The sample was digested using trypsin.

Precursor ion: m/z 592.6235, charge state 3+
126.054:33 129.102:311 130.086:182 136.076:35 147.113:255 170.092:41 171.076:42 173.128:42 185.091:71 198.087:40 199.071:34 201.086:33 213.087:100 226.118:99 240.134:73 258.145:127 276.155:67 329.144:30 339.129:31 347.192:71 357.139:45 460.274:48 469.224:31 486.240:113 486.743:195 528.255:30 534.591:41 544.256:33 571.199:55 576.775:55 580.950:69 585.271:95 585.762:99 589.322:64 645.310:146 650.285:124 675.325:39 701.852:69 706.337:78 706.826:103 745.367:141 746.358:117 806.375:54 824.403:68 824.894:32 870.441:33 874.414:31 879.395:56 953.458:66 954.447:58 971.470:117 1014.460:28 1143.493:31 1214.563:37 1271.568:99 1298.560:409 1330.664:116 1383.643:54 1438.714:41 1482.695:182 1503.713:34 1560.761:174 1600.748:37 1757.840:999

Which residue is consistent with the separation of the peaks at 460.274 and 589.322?
The match is glutamate (E): gap 129.048, residue mass 129.043.

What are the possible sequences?
  QSASLHREYDELAEK [99%]

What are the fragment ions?
147.113 = y1 | 276.155 = y2 | 347.192 = y3 | 460.274 = y4 | 589.322 = y5 | 576.775 = y9 2+ | 645.310 = y10 2+ | 701.852 = y11 2+ | 745.367 = y12 2+ | 1560.761 = y13 | 824.403 = y14 2+ | 129.102 = y1-H2O | 130.086 = y1-NH3 | 258.145 = y2-H2O | 198.087 = b2-H2O | 199.071 = b2-NH3 | 357.139 = b4-NH3 | 528.255 = b9-NH3 2+ | 585.271 = b10-H2O 2+ | 585.762 = b10-NH3 2+ | 650.285 = b11-NH3 2+ | 706.337 = b12-H2O 2+ | 706.826 = b12-NH3 2+ | 1482.695 = b13-H2O | 806.375 = b14-H2O 2+ | 201.086 = AE internal | 136.076 = imm. Y

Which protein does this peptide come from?
Endoplasmic reticulum transmembrane protein (SMACR_05764, A0A8S8ZNT9), residues 184 to 198.